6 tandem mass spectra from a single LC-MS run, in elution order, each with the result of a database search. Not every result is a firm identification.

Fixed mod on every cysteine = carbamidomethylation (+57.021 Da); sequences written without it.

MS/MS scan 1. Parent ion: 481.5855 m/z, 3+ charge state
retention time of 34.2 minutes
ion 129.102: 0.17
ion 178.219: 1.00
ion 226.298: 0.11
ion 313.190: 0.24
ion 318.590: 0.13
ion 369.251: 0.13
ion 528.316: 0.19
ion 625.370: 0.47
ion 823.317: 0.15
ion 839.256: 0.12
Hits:
- MNKDSK[+114.0429]PPGNLK	0.40
- MNK[+114.0429]DSKPPGNLK	0.15
- none of these	0.45
Localization is not certain.
Explained peaks (top candidate): 129.102 y1-H2O+; 313.190 y6++; 528.316 y5+; 625.370 y6+

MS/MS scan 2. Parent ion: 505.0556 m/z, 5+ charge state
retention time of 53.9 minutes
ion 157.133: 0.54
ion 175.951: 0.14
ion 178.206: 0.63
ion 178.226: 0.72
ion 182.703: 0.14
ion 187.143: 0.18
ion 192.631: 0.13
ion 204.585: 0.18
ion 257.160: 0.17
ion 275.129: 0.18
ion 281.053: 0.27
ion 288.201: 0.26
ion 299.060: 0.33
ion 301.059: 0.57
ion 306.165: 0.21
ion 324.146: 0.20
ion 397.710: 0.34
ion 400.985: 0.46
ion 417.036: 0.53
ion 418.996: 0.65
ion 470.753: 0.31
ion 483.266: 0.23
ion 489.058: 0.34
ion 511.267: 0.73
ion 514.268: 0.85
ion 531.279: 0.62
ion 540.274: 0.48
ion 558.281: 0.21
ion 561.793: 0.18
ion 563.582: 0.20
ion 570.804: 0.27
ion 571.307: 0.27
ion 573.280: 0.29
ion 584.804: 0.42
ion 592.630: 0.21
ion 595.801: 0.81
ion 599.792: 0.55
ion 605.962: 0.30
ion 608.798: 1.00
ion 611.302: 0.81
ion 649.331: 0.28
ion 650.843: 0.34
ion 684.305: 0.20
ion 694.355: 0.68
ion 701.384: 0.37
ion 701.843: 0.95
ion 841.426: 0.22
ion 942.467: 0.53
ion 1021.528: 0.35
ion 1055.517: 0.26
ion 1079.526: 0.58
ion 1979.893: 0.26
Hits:
- IKEIHDGLDFYYSSK[+114.0429]QHAQK	0.90
Modifications: a diglycine remnant of ubiquitin on K15
Matched intensity: 22%
From protein: 60S ribosomal export protein NMD3 (NMD3, Q96D46)
Explained peaks: 257.160 y2-H2O+; 306.165 y5++; 470.753 y7++; 483.266 y4+; 511.267 b9++; 514.268 y8++; 584.804 b10++; 595.801 y9++; 1021.528 b9+; 1079.526 b17-H2O++

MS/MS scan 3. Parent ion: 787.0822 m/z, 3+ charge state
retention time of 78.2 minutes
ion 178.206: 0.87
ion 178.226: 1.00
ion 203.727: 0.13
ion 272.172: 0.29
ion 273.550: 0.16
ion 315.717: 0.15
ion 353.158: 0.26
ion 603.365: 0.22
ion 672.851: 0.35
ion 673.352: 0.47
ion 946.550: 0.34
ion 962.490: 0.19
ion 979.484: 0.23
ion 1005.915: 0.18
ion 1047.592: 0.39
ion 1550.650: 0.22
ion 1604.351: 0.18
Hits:
- SQHINTLGQFWTTK[+114.0429]AFLPR	0.90
Modifications: a diglycine remnant of ubiquitin on K14
Matched intensity: 31%
From protein: Short-chain dehydrogenase/reductase 3 (DHRS3, O75911)
Explained peaks: 272.172 y2+; 353.158 b3+; 603.365 y5+; 946.550 y7+; 979.484 b9+; 1047.592 y8+

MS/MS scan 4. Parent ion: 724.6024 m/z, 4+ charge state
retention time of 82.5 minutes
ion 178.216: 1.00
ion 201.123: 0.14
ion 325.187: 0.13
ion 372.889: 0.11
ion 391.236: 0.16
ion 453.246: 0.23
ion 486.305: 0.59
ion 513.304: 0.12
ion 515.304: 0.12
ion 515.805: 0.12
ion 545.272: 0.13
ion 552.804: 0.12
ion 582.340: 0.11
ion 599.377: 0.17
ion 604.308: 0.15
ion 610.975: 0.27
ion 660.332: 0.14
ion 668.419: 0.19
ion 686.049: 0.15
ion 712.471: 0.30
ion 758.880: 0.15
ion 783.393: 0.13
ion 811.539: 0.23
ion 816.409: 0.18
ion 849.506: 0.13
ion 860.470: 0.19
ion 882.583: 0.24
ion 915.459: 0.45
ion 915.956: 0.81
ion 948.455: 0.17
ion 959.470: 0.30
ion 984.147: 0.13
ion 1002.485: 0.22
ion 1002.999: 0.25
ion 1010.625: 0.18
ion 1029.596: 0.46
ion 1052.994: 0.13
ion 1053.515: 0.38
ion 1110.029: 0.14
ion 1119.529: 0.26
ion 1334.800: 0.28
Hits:
- MSLLSQMTSSPTDCLFKHIASGNQK[+114.0429]	0.45
- MSLLSQMTSSPTDCLFK[+114.0429]HIASGNQK	0.45
Localization is not certain.
From protein: Ankyrin repeat domain-containing protein 27 (ANKRD27, Q96NW4)
Explained peaks (top candidate): 660.332 b6+; 758.880 y12++; 816.409 y13++; 915.459 y15++; 915.956 y15++ 13C; 1002.485 y17++; 1052.994 y18++; 1110.029 y19-NH3++

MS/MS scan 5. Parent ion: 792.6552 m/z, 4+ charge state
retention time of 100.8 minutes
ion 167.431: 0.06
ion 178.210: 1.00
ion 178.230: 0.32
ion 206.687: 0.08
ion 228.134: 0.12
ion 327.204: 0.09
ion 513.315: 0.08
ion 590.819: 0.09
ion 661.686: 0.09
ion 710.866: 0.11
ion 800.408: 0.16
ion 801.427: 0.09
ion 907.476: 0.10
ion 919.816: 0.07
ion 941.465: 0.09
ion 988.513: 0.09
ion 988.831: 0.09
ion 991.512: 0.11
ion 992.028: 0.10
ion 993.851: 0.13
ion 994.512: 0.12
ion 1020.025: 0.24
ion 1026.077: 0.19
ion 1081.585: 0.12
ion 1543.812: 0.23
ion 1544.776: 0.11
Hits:
- STPSSK[+114.0429]LEGQGPATLYQEVDEAIHQLVR	0.60
- none of these	0.40
Explained peaks: 800.408 y13++; 907.476 y15++; 991.512 y17++; 993.851 y26+++; 1020.025 y18++

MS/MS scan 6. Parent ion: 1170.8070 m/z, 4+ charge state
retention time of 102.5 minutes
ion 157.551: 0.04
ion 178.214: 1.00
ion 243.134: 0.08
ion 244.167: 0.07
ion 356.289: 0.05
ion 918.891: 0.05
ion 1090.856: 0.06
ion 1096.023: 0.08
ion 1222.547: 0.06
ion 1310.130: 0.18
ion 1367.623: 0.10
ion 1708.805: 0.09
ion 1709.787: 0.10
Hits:
- IEVEQALAHPYLEQYYDPSDEPIAEAPFK[+114.0429]FDMELDDLPK	0.60
- none of these	0.40
Explained peaks: 243.134 b2+; 244.167 y2+; 1222.547 y10+; 1708.805 y13+

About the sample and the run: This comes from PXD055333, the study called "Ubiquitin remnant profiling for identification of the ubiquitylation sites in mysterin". Biological source: Homo sapiens. Digestion protease: trypsin. Instrument and fragmentation method: Orbitrap Fusion Lumos, HCD.